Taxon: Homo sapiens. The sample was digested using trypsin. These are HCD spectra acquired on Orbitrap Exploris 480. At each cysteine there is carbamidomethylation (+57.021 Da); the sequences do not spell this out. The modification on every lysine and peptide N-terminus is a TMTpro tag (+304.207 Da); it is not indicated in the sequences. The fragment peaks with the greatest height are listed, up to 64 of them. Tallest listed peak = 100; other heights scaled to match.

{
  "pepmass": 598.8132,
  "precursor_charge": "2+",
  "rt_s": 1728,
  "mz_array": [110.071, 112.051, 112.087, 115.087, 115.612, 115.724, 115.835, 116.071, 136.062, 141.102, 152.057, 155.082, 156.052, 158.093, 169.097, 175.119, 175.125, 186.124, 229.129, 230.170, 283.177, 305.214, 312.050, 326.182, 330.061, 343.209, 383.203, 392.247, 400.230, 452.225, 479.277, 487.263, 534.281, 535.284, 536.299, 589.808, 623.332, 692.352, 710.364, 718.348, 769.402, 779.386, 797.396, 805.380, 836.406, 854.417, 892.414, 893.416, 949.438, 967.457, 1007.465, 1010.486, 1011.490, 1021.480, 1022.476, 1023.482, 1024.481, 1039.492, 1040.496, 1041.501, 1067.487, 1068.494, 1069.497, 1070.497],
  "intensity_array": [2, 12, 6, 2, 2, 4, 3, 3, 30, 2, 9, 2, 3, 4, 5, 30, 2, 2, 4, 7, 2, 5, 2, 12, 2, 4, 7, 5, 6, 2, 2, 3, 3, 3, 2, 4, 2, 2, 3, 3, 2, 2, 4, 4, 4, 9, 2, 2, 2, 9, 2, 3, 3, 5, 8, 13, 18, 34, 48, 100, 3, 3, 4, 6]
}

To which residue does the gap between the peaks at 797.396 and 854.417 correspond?
A gap of 57.021 fits glycine (G), residue mass 57.021.

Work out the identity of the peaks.
y1 175.119
y3 343.209
y4 400.230
y5 487.263
y8 718.348
y9 805.380
b1 392.247
b2 479.277
b3 536.299
b4 623.332
b5 710.364
b6 797.396
b7 854.417
y1-NH3 158.093
y2-NH3 229.129
y3-NH3 326.182
y4-NH3 383.203
b5-H2O 692.352
b6-H2O 779.386
b7-H2O 836.406
a6 769.402
precursor-H2O++ 589.808
immonium R-NH3 112.087
intact tag 305.214

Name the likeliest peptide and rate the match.
SSGSSSGPAR - very strong, 99%